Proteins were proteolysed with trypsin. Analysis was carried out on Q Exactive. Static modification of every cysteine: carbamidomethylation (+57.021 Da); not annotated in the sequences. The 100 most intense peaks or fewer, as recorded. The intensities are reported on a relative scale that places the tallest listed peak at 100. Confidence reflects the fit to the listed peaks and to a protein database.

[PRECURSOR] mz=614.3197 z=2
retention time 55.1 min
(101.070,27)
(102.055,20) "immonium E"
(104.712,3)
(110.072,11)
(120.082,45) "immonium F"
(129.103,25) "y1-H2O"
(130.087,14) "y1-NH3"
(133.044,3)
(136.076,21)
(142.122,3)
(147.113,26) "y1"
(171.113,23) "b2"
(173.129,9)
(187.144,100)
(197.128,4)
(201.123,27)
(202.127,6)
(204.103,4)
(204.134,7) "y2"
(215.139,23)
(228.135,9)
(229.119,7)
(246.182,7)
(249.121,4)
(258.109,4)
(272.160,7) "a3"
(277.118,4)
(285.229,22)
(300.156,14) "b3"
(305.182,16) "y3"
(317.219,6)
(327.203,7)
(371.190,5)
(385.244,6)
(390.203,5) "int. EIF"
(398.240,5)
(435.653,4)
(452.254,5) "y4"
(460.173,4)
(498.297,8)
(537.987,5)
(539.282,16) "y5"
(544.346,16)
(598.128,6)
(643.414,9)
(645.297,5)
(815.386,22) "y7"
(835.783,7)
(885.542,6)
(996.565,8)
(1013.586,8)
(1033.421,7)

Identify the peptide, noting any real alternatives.
- IGEIFESFTGK (prob. 0.99)
Likely also present: TIQELVNLAVK/2 at m/z 614.37, with b2 215.139, y2 246.182, y3 317.219, y5 544.346, y6 643.414, y8 885.542